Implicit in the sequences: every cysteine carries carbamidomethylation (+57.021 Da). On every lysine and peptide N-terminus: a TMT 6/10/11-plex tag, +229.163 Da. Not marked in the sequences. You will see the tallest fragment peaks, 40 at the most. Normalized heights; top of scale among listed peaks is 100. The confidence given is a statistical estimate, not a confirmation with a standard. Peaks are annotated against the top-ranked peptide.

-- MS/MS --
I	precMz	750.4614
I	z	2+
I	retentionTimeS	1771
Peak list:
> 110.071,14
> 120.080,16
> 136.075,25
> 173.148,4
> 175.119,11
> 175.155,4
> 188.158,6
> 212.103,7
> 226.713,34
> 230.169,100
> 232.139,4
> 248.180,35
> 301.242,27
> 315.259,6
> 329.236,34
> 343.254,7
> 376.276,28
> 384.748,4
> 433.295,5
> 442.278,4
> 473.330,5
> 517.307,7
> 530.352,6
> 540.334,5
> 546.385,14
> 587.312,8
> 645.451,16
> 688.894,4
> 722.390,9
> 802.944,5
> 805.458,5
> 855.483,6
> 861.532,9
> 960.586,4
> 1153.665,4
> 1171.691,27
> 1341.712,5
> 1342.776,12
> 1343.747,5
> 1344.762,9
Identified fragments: 230.169 = tag ion; 329.236 = b1+; 376.276 = y1+; 1171.691 = y9+; 301.242 = a1+; 645.451 = y4+; 546.385 = y3+; 861.532 = y6+; 855.483 = b6+; 540.334 = b3+; 960.586 = y7+; 1153.665 = y9-H2O+
Peptide: VPNVTDVGLK
Assignment confidence: 0.99
Elemental formula: C62[13C]8H120N14[15N]2O19
Calculated mass: 1498.9125 Da
Bond coverage: 6 of 9
Neutral mass: 1498.908 Da
Residues whose order the peaks leave open: P2-N3, T5-D6, G8-L9

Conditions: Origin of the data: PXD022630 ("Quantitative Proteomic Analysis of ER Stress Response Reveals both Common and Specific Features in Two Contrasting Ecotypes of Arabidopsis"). Material from Arabidopsis thaliana was analysed. Recorded for this sample: material: whole seedlings. Proteins were cut into peptides with trypsin. For these measurements the instrument was Q Exactive and fragmentation was done by HCD.